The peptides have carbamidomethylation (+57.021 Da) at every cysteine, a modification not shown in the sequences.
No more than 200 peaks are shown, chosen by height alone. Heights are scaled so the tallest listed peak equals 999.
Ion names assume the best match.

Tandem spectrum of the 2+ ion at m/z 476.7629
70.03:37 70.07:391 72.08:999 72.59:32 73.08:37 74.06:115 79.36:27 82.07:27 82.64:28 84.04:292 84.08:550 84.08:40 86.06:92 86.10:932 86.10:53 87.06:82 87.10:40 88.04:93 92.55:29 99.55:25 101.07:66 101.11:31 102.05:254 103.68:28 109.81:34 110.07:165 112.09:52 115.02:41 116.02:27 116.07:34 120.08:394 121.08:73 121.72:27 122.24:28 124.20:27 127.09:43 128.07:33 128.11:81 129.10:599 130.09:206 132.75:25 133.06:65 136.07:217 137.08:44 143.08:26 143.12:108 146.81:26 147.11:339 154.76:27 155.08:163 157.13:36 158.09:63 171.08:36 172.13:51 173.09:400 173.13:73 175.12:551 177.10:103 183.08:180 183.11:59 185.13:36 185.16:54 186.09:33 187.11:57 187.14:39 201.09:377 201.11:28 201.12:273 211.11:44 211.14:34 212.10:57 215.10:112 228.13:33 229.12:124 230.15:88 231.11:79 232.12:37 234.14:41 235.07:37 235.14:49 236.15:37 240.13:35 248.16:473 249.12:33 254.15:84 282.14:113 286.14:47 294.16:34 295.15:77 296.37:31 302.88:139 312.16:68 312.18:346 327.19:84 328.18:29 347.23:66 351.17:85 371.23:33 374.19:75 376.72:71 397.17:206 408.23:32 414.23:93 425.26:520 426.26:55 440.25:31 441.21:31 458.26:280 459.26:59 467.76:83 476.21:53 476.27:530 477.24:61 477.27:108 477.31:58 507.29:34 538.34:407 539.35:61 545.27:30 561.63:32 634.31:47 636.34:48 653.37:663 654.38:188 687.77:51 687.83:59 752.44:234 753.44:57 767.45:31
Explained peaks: 72.08 immonium V, 86.10 immonium L/I, 653.37 y5, 175.12 y1, 425.26 y3, 538.34 y4, 173.09 a2, 201.09 b2, 312.18 y2, 84.04 immonium E-18, 201.12 internal DI-28, 102.05 a1, 752.44 y6, 397.17 b4-18, 654.38 y5 isotope, 183.08 b2-18, 110.07 immonium H, 229.12 internal DI, 282.14 b3-18, 215.10 internal VD, 88.04 immonium D, 327.19 y5^2+, 467.76 prec-18^2+, 295.15 y2-17, 376.72 y6^2+, 158.09 y1-17, 539.35 y4 isotope, 187.11 internal VD-28, 753.44 y6 isotope, 426.26 y3 isotope, 112.09 immonium R-17, 636.34 y5-17, 286.14 internal AVD, 87.10 immonium L/I isotope, 73.08 immonium V isotope, 294.16 y2-18, 408.23 y3-17, 328.18 internal VDI
Top candidate: EAVDILHR (confident, 99%)
Elemental formula: C41H69N13O13; Mass error: -2.7 ppm; Intensity explained: 51%; Cleavages seen: 6 of 7; From protein: Coiled-coil domain-containing protein 141 (Ccdc141, E9Q8Q6); Residues: 1046-1053; Organism: Mus musculus; Observed mass: 951.511 Da; Order not fixed by the main ion series: E1-A2

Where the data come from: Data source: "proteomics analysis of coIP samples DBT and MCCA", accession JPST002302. Sample: Mus musculus. Recorded for this sample: genotype: wild type; treatment: anti-DBT antibody pull-down. The peptides come from proteins digested with trypsin. Peptides were fragmented with HCD and the spectra were recorded on Q Exactive.